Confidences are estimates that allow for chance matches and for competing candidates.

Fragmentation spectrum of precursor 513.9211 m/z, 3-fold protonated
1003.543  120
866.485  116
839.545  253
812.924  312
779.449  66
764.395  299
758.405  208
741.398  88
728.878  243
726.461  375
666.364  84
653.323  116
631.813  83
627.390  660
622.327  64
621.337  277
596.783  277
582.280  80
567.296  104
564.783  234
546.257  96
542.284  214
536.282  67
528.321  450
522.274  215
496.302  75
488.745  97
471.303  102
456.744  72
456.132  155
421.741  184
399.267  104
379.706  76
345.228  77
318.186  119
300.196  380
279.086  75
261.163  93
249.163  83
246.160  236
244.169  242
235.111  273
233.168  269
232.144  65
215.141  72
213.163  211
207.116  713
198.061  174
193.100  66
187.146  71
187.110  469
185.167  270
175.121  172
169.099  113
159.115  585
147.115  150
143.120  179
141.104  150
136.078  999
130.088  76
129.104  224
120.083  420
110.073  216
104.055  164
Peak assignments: 104.055 = M immonium, 110.073 = H immonium, 120.083 = F immonium, 136.078 = Y immonium, 175.121 = y1, 207.116 = a2, 235.111 = b2, 246.160 = y2, 379.706 = y6++, 456.744 = y8-CH4SO++, 488.745 = y8++, 522.274 = y4, 546.257 = y9++, 564.783 = y10-CH4SO++, 596.783 = y10++, 653.323 = y11++, 758.405 = y6
Peptide: AYITDAM(+15.99)HVFEAR (0.99)
Modifications: oxidation on M7
Formula: C68H102N18O21S
Explained intensity: 34%
Backbone bonds with an ion: 8 of 12
Neutral mass: 1538.741 Da
Residues the ladder does not order: A1-Y2, A6-M7, H8-V9, F10-E11
Likely also present: SVIVVGPNLK/2 at m/z 513.33, with 147.115 = y1, 187.110 = b2, 300.196 = b3, 399.267 = b4, 528.321 = y5, 627.390 = y6, 726.461 = y7, 839.545 = y8

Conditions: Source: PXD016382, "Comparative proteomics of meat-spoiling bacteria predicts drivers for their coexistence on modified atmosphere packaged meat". Experimental condition: material: bacterial cells; medium: meat simulation medium; time: exponential growth phase. The digesting enzyme was trypsin. Acquired on Q Exactive HF-X with HCD.